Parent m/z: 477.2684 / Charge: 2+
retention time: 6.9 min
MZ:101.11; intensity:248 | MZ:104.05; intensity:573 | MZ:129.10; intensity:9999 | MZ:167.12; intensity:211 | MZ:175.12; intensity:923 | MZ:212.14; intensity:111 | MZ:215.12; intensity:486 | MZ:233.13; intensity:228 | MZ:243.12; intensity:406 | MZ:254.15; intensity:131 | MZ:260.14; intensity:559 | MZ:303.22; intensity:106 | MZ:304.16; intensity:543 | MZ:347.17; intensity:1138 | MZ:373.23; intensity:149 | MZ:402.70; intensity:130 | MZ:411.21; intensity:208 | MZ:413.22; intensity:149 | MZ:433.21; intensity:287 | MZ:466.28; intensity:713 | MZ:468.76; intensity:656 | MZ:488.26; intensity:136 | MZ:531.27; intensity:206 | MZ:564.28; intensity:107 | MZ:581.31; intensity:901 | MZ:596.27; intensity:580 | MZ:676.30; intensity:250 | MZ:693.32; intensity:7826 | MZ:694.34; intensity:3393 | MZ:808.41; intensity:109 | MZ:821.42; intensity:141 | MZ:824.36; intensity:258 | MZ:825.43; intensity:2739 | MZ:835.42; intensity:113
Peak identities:
m/z 175.12: y1
m/z 303.22: y2
m/z 466.28: y3
m/z 581.31: y4
m/z 825.43: y6
m/z 413.22: y6++
m/z 260.14: b2
m/z 373.23: b3
m/z 488.26: b4
m/z 564.28: y4-NH3
m/z 808.41: y6-NH3
m/z 243.12: b2-NH3
m/z 101.11: a1
m/z 468.76: precursor-NH3++
m/z 104.05: immonium M
Possible identities: {"KMIDYKR": "99%"}
PTMs: none
Molecular formula: C42H72N12O11S
Theoretical neutral mass: 952.5164 Da
Error: +6.1 ppm
Bonds covered: 6 of 6
Protein: Pyridine nucleotide-disulfide oxidoreductase (C3Y92_19830, A0A4P6HQF6)
Position in protein: 683-689
Observed mass: 952.522 Da
Stretches of unproven order: none

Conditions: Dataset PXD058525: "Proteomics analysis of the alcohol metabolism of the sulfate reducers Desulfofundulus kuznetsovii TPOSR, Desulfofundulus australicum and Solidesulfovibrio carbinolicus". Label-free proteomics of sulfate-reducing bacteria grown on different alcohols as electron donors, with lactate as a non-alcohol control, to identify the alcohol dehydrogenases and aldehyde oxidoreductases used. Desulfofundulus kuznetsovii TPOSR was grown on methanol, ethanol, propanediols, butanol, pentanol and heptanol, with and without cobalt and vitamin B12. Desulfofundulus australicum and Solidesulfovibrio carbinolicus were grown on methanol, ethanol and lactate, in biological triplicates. Sample conditions: material: cells; genotype: wild type; treatment: electron donor: ethanol; dose: 20 mM; medium: sulfate basal medium with cobalt and vitamin B12; time: mid-exponential phase. Digestion of the proteins employed trypsin. Fragmentation: HCD; instrument: Orbitrap Exploris 480.